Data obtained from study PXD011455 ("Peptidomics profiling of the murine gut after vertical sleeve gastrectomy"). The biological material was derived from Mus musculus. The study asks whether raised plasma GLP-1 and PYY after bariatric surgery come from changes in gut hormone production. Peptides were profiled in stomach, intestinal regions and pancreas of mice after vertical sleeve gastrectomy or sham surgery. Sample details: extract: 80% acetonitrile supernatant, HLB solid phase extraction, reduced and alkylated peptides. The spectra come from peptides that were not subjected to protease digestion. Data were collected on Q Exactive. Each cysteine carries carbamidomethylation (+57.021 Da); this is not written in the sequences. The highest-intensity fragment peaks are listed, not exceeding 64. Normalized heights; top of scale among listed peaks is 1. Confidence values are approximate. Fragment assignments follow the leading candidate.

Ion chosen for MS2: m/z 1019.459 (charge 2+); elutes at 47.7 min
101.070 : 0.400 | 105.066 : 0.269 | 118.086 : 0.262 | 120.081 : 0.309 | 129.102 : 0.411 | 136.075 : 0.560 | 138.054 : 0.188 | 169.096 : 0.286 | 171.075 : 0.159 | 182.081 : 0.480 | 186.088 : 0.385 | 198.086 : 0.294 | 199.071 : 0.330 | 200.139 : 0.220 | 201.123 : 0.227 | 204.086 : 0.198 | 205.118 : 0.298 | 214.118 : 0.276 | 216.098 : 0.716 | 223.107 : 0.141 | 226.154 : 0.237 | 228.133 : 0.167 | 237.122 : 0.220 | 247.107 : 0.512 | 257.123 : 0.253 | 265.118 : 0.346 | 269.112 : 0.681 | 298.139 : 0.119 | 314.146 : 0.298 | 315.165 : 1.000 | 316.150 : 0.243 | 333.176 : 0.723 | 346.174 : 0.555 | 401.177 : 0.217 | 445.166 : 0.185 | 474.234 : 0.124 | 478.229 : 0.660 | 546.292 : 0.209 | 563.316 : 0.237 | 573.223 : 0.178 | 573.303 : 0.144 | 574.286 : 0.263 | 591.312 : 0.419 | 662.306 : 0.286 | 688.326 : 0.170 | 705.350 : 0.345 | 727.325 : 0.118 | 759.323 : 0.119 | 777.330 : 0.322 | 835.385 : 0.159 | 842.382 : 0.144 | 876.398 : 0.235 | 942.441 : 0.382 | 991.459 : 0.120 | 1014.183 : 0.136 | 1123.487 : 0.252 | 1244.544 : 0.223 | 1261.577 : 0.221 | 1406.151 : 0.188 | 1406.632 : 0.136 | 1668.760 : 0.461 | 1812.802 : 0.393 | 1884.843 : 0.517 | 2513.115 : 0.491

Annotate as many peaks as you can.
{"118.086": "y(1) +V", "205.118": "y(2) +S", "333.176": "y(3) +Q", "662.306": "y(7)", "777.330": "y(8) +D", "876.398": "y(9) +V", "265.118": "b(2) +YT", "478.229": "b(4) +VN", "591.312": "b(5) +I", "705.350": "b(6) +N", "1261.577": "b(12)", "315.165": "y(3)-H2O", "316.150": "y(3)-NH3", "759.323": "y(8)-H2O", "247.107": "b(2)-H2O", "346.174": "b(3)-H2O", "573.303": "b(5)-H2O", "574.286": "b(5)-NH3", "688.326": "b(6)-NH3", "1244.544": "b(12)-NH3", "237.122": "a(2)", "563.316": "a(5)", "186.088": "internal GQ", "198.086": "internal QS-H2O", "200.139": "internal NI-CO", "201.123": "internal TV", "214.118": "internal VN", "216.098": "internal QS", "228.133": "internal NI", "257.123": "internal QQ", "314.146": "internal GQQ", "401.177": "internal SGQQ", "101.070": "immonium Q", "136.075": "immonium Y"}

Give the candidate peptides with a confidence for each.
YTVNINGNDGNVDGSGQQSV (0.99)

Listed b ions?
b2, b4, b5, b6 and b12.

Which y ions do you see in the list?
y1, y2, y3, y7, y8 and y9.

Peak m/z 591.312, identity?
m/z 591.312 corresponds to b(5), i.e. the first 5 residues (YTVNI), charge 1+.

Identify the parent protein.
Gastrokine-1 (Gkn1, Q9CR36), residues 21 to 40.